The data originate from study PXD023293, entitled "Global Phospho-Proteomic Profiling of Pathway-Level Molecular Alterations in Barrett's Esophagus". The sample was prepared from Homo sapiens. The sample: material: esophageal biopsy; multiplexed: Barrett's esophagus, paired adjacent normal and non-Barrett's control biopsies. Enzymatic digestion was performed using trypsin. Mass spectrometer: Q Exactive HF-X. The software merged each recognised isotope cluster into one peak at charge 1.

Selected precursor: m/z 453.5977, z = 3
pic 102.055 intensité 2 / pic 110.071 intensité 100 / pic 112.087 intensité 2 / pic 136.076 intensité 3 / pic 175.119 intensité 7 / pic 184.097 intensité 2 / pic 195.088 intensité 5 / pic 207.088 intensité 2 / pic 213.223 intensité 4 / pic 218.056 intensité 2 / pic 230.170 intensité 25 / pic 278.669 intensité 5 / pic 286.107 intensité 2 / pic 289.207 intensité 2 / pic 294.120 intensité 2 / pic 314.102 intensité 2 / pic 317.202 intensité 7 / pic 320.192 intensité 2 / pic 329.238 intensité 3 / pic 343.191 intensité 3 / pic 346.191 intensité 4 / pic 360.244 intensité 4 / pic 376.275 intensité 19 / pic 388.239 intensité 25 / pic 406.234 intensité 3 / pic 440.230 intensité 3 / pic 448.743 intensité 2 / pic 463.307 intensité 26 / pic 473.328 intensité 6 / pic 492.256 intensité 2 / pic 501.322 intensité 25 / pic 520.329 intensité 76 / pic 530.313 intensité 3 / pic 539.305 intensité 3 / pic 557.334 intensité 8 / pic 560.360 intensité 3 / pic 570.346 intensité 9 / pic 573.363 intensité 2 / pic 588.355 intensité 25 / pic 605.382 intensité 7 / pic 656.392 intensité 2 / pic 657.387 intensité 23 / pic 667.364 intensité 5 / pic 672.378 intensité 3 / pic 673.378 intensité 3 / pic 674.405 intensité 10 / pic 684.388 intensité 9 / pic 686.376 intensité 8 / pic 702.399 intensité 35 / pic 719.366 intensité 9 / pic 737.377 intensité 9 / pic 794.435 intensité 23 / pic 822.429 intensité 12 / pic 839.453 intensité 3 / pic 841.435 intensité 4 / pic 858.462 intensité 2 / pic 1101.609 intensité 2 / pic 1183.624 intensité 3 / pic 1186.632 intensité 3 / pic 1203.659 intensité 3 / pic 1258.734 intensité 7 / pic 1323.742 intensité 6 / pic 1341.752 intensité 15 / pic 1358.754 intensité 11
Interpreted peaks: 376.275 is y1, 463.307 is y2, 520.329 is y3, 657.387 is y4, 858.462 is y6, 317.202 is b1, 388.239 is b2, 501.322 is b3, 588.355 is b4, 702.399 is b5, 839.453 is b6, 448.743 is b7++, 492.256 is b8++, 320.192 is y4-H2O++, 841.435 is y6-NH3, 570.346 is b4-H2O, 684.388 is b5-H2O, 822.429 is b6-NH3, 440.230 is b7-NH3++, 289.207 is a1, 360.244 is a2, 473.328 is a3, 560.360 is a4, 674.405 is a5, 195.088 is int(HG), 110.071 is imm(H), 230.170 is whole tag
Sequences that fit:
1. (+229.16)-SAISNHGSK(+229.16) | 99%
Mods: a TMT 6/10/11-plex tag on the N-terminus and a TMT 6/10/11-plex tag on K9; Molecular formula: C52[13C]8H101N15[15N]2O18; Calculated mass: 1357.7720 Da; Precursor error: -0.5 ppm; Share of listed intensity explained: 72%; Cleavages seen: 8 of 8; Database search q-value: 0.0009; Source protein: Laminin subunit alpha-3 (LAMA3, Q16787)